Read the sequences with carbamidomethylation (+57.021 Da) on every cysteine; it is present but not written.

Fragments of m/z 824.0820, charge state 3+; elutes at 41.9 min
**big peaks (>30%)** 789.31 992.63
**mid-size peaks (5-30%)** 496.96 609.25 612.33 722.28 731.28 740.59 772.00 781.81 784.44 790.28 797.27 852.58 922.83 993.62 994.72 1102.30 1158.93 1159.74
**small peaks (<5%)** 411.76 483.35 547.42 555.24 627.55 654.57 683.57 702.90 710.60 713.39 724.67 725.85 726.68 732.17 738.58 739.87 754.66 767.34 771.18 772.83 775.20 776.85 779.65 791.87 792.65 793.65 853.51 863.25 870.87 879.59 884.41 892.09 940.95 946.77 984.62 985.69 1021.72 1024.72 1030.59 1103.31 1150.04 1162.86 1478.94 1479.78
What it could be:
1. GPP[+15.9949]GSAGSPGKDGLNGLP[+15.9949]GPIGPP[+15.9949]GP[+15.9949]R (long shot)
2. GPP[+15.9949]GSAGSPGKDGLNGLP[+15.9949]GPIGP[+15.9949]P[+15.9949]GPR (long shot)
Assignments (first sequence):
- 483.35: b6+
- 496.96: y10++
- 555.24: y5+
- 609.25: b8-H2O+
- 612.33: y6+
- 627.55: b8+
- 683.57: b16++
- 731.28: b17-H2O++
- 879.59: y9+
- 922.83: y19++
- 992.63: y10+
- 993.62: y10+ iso1
- 1024.72: b12+
- 1102.30: y24++
- 1158.93: y25++
- 1162.86: y12+
- 1478.94: b17+
- 1479.78: b17+ iso1

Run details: Species in the dataset: Mus musculus and Rattus norvegicus. The sample: material: brain membrane fraction; treatment: affinity purification with anti-RTN4R; method: Orbitrap Elite, CID top10. Peptides were produced with trypsin as the protease. Expect fragment mass errors of up to 0.5 m/z.